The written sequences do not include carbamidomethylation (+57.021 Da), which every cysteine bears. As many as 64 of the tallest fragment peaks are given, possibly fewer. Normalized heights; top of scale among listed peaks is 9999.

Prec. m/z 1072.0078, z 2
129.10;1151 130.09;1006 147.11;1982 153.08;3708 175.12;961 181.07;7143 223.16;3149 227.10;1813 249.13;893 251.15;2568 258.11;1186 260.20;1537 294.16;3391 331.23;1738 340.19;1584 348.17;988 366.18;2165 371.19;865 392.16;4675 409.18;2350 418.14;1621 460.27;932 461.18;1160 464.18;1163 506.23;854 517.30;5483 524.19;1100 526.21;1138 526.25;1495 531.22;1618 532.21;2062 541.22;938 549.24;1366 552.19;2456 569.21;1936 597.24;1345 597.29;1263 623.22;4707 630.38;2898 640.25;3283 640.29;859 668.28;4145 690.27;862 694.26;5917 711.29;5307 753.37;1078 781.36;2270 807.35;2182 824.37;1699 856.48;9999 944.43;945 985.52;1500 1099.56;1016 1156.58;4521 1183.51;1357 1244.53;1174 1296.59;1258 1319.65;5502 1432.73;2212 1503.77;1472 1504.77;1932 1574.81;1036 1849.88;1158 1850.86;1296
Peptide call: [Carbamyl]-HIDCAAIYGNEPEIGEALK
P(correct): 0.99
Modifications: carbamylation on the N-terminus
Theoretical neutral mass: 2142.0052 Da
Precursor error: -1.9 ppm
Protein match: Aldo-keto reductase family 1 member A1 (AKR1A1, P14550)
Protein's organism: Homo sapiens
Stretches of unproven order: P12-E13
Peak annotations:
129.10	y1-H2O
130.09	y1-NH3
147.11	y1
153.08	a1
181.07	b1
227.10	internal EP
258.11	internal GEA
260.20	y2
294.16	b2
331.23	y3
340.19	internal PEI
371.19	internal IGEA
409.18	b3
418.14	internal DCAA
460.27	y4
464.18	internal YGNE
517.30	y5
526.25	internal PEIGE
541.22	a4
569.21	b4
597.29	internal PEIGEA
630.38	y6
640.25	b5
711.29	b6
824.37	b7
856.48	y8
985.52	y9
1099.56	y10
1156.58	y11
1319.65	y12
1432.73	y13
1503.77	y14
1504.77	y14 13C
1574.81	y15

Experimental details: Origin (species): Homo sapiens. The sample: clinical group: histologically normal; time: adult; material: CD4+ T cells; extract: basic reversed-phase peptide fractionation; method: basic reversed-phase fractionation, LTQ Orbitrap Elite; fraction: 15. The protein sample was treated with trypsin for digestion. Ions fragmented via HCD.